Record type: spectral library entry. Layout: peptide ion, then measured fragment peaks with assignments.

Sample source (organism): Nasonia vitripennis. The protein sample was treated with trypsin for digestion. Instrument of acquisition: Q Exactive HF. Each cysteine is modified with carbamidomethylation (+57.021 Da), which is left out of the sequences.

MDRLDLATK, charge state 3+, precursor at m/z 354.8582
(74.0607 8)[y1++] (84.0448 6) (84.0813 30)[immonium K-NH3] (86.0969 55)[immonium L/I] (87.0556 5) (88.0396 5)[immonium D] (91.0579 9) (101.0715 6)
(104.0531 31)[immonium M] (110.0713 6) (120.0808 100) (129.1021 42)[y1-H2O] (130.0863 20)[y1-NH3] (136.0755 22) (143.0813 8) (143.1178 7)
(147.1125 33)[y1] (165.1019 8) (175.1188 12) (186.1232 7) (191.0843 8) (193.0975 10) (248.1599 12)[y2] (285.0089 18)
(319.1965 7)[y3] (322.1869 12)[y6-NH3++] (333.1761 5) (337.1674 5) (393.1997 12) (408.7483 7)[y7++] (432.2798 5)[y4] (448.2226 8)
(448.7162 23) (450.2822 11) (466.2620 26)[y8++] (492.2867 8) (500.2440 10)[int. DRLD] (565.3103 14) (631.2870 8)[b5] (684.3625 9)
Match confidence: 99%

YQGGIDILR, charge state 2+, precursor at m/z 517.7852
(72.0814 52) (74.0606 7) (84.0450 8)[immonium Q-NH3] (84.0814 19) (86.0969 84)[immonium L/I] (110.0715 11) (120.0809 37) (129.1023 35)
(130.0858 6) (136.0757 100)[immonium Y] (147.0444 7) (147.1125 13) (157.0970 5) (169.1336 7) (175.1189 23)[y1] (181.0971 38)
(182.1291 8) (185.1648 15) (187.1075 14) (200.1390 14) (207.1124 6) (210.1232 6) (228.1340 6)[int. GGI] (275.1017 10)[b2-NH3]
(288.2032 10)[y2] (292.1292 15)[b2] (331.1765 6) (401.2875 10)[y3] (427.2489 9)[y8-H2O++] (430.7584 19) (508.2908 9) (545.3041 6)
(558.3375 13) (686.4227 7)[y6] (692.3677 10) (743.4405 61)[y7] (779.3885 6) (805.4590 8) (820.4424 5) (854.4727 11)[y8-NH3]
Match confidence: 99%

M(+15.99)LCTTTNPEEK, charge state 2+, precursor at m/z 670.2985
(110.0714 9) (129.1022 45)[y1-H2O] (130.0860 10)[y1-NH3] (133.0430 14)[immonium C(cam)] (136.0752 5) (141.1022 4) (147.1125 19)[y1] (169.1330 32)
(197.1271 4)[b2-CH4SO] (214.9263 9) (227.1020 5)[int. PE] (233.1315 100)[a2] (240.0983 4) (244.1660 5) (258.1428 10)[y2-H2O] (261.1263 31)[b2]
(276.1548 14)[y2] (302.4616 5) (356.1457 6)[int. PEE] (357.1556 11)[b3-CH4SO] (387.1320 13) (421.1555 22)[b3] (502.2514 58)[y4] (601.7710 12)
(605.3403 52) (616.2904 15)[y5] (628.8165 9) (638.3019 5) (653.3004 4) (660.8188 12) (661.3263 16) (693.3699 7)
(717.3372 14)[y6] (818.3860 24)[y7] (822.3997 10) (919.4307 39)[y8] (1062.4459 9)[y9-NH3] (1079.4661 63)[y9] (1192.5638 4)[y10] (1202.5349 9)
Match confidence: 99%

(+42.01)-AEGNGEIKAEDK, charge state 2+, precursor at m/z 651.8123
(102.0552 100)[immonium E] (114.0550 92)[b1] (129.1021 74)[y1-H2O] (130.0862 34)[y1-NH3] (147.1125 66)[y1] (187.0710 17)[int. EG] (187.1441 20) (243.0973 60)[b2]
(262.1390 100)[y2] (283.1029 23)[int. EGN-H2O] (300.1180 39)[b3] (301.1145 21)[int. EGN] (340.1238 8) (373.1713 20)[y3-H2O] (391.1803 23)[y3] (462.2189 77)[y4]
(471.1763 28)[b5] (487.1785 8) (502.2549 21)[y9++] (530.7647 62)[y10++] (577.7703 16) (586.2803 50)[y11-H2O++] (590.3126 61)[y5] (595.2868 56)[y11++]
(600.2318 18) (642.8087 43)[precursor-H2O++] (703.3950 50)[y6] (799.3953 8) (832.4372 20)[y7] (862.3679 12) (889.4608 75)[y8] (912.4402 15)[b9]
(914.4158 8) (1003.5034 31)[y9] (1025.4697 15) (1041.4706 26)[b10] (1042.4928 14) (1043.4906 42)[y10-NH3] (1060.5228 86)[y10] (1156.5134 19)[b11]
Match confidence: 99%